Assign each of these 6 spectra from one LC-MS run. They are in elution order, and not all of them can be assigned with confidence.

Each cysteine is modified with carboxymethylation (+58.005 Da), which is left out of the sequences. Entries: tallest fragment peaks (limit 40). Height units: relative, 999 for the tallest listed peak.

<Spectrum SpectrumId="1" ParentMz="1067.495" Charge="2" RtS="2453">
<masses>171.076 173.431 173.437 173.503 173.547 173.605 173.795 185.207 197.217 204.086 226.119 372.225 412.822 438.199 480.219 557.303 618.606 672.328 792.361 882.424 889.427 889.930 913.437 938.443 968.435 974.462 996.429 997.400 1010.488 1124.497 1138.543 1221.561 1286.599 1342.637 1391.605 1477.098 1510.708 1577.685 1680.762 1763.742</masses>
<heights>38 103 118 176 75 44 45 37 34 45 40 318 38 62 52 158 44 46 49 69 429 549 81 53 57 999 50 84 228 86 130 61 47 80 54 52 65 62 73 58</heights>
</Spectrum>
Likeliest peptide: GEP(ox)GPP(ox)GPAGFAGPP(ox)GADGQPGAK, probability 0.35
Annotated peaks: [(372.225, "y4"), (557.303, "y6"), (672.328, "y7"), (913.437, "y10"), (1010.488, "y11"), (1138.543, "y13"), (1342.637, "y15"), (1510.708, "y17"), (889.427, "y20^2"), (974.462, "y22^2"), (792.361, "b9"), (996.429, "b11"), (1124.497, "b13"), (1221.561, "b14"), (1391.605, "b16"), (1577.685, "b18"), (171.076, "int. P(ox)G"), (226.119, "int. QP"), (438.199, "int. P(ox)GPP(ox)G"), (889.930, "y20^2 isotope")]

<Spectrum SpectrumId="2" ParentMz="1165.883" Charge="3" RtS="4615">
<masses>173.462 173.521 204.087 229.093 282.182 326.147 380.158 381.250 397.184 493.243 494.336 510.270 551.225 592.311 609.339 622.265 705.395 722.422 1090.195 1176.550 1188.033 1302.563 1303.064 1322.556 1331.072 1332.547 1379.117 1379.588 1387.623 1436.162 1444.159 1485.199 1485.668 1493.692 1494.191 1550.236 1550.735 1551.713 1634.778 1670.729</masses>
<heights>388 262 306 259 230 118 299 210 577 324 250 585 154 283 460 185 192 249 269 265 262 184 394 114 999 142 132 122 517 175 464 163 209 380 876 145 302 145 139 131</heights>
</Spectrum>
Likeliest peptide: NNPAIVIIGNN(deam)GQIQYDHQNDGANQALASCQR, probability 0.80 / NNPAIVIIGN(deam)NGQIQYDHQNDGANQALASCQR, probability 0.10
Protein: Lectin, mannose binding 1 (LMAN1, F1SMS8)
Annotated peaks, taking the likeliest candidate: [(551.225, "y4"), (622.265, "y5"), (1176.550, "y11"), (1670.729, "y15"), (1188.033, "y21^2"), (1302.563, "y23^2"), (1331.072, "y24^2"), (1387.623, "y25^2"), (1444.159, "y26^2"), (1493.692, "y27^2"), (1550.236, "y28^2"), (229.093, "b2"), (326.147, "b3"), (397.184, "b4"), (510.270, "b5"), (609.339, "b6"), (722.422, "b7"), (1322.556, "y24-17^2"), (1379.117, "y25-17^2"), (380.158, "b4-17"), (493.243, "b5-17"), (592.311, "b6-17"), (705.395, "b7-17"), (282.182, "int. PAI"), (381.250, "int. PAIV"), (494.336, "int. PAIVI"), (1303.064, "y23^2 isotope"), (1494.191, "y27^2 isotope"), (1550.735, "y28^2 isotope")]

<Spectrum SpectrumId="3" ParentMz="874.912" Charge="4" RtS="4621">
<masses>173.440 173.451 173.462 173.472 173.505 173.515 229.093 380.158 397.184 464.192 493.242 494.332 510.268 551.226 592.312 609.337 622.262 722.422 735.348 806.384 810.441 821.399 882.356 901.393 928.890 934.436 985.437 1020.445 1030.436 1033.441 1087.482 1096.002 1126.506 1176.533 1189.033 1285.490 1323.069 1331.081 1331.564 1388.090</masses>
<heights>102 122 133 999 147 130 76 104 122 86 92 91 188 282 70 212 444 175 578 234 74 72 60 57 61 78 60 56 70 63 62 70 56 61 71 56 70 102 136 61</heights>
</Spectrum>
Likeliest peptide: NNPAIVIIGNN(deam)GQIQYDHQNDGANQALASCQR at M+1, probability 0.55 / NNPAIVIIGN(deam)NGQIQYDHQNDGANQALASCQR at M+1, probability 0.10 / NNPAIVIIGNNGQIQYDHQN(deam)DGANQALASCQR at M+1, probability 0.10
Annotated peaks, taking the likeliest candidate: [(464.192, "y3"), (551.226, "y4"), (622.262, "y5"), (735.348, "y6"), (806.384, "y7"), (934.436, "y8"), (1331.081, "y24^2"), (229.093, "b2"), (397.184, "b4"), (510.268, "b5"), (609.337, "b6"), (722.422, "b7"), (1030.436, "y18-17^2"), (380.158, "b4-17"), (493.242, "b5-17"), (592.312, "b6-17"), (494.332, "int. PAIVI")]

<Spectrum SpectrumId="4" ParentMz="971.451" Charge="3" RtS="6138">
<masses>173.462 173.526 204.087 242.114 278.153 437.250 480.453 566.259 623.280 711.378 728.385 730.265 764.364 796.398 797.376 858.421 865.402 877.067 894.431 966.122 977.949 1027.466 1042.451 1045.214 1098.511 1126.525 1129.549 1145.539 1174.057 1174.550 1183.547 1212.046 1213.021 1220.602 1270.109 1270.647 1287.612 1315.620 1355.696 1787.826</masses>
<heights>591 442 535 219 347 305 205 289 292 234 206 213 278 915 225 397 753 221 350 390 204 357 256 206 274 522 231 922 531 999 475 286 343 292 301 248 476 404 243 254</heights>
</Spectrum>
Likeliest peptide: GPEGPQGPP(ox)GHVGPP(ox)GPDECEILDIVMK, probability 0.30
Annotated peaks: [(278.153, "y2"), (865.402, "y15^2"), (1145.539, "y21^2"), (1174.057, "y22^2"), (566.259, "b6"), (623.280, "b7"), (1027.466, "b11"), (1126.525, "b12"), (1183.547, "b13"), (1212.046, "b24^2"), (1174.550, "y22^2 isotope")]

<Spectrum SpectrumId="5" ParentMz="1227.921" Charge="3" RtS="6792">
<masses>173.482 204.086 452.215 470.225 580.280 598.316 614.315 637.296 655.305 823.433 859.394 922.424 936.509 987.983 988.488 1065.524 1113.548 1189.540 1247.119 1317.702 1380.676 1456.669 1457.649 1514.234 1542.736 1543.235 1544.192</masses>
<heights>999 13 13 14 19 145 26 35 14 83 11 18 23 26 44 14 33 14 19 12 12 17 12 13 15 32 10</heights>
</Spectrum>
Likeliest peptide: TGDAGPVGPP(ox)GP(ox)PGPP(ox)GPPGPPSGGFDFSFLPQPPQEK, probability 0.20 / TGDAGPVGP(ox)PGPP(ox)GPP(ox)GPPGPPSGGFDFSFLPQPPQEK, probability 0.20
Annotated peaks, taking the likeliest candidate: [(598.316, "y5"), (823.433, "y7"), (936.509, "y8"), (1317.702, "y11"), (987.983, "y18^2"), (1113.548, "y21^2"), (1247.119, "y24^2"), (1380.676, "y27^2"), (1514.234, "y30^2"), (1542.736, "y31^2"), (655.305, "b8"), (922.424, "b11"), (1189.540, "b14"), (1456.669, "b17"), (580.280, "b7-18"), (637.296, "b8-18"), (452.215, "int. PPQE"), (988.488, "y18^2 isotope"), (1543.235, "y31^2 isotope")]

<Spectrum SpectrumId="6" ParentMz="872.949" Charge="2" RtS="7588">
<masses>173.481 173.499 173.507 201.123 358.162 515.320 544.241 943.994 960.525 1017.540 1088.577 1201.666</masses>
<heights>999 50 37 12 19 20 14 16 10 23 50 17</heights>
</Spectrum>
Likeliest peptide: N(deam)LEWIAGGTWTPSALK, probability 0.85
Mods: deamidation on N1; Monoisotopic mass: 1743.8832 Da
Annotated peaks: [(515.320, "y5"), (960.525, "y9"), (1017.540, "y10"), (1088.577, "y11"), (1201.666, "y12"), (358.162, "b3"), (544.241, "b4"), (201.123, "a2")]

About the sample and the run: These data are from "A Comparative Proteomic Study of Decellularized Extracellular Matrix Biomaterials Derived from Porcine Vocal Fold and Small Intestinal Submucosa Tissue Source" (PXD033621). Species of origin: Sus scrofa. Sample details: material: vocal fold; treatment: decellularized. Proteolysis was carried out with trypsin. Instrument: Orbitrap Fusion.